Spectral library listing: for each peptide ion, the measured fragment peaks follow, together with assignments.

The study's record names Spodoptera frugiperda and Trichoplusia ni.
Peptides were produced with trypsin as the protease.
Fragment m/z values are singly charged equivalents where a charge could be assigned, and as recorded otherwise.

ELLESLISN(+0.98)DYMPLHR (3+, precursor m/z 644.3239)
120.081 3
130.223 3
151.533 3
170.066 3
173.129 8 internal-SL-CO
173.380 3
175.119 15 y1
183.147 4
192.301 3
194.493 4
197.129 5
199.181 5
201.123 8 internal-SL
205.298 4
215.140 44 a2
225.125 4 b2-H2O
243.135 32 b2
312.155 15 internal-LES-H2O
330.166 7 internal-LES
338.208 5 b3-H2O
522.319 56 y4
567.254 5 y9²⁺
567.765 6
653.360 6 y5
816.416 29 y6
931.438 8 y7
1046.485 19 y8
1047.468 14
1133.511 100 y9
1246.577 6 y10
1287.695 47
Confidence: 0.98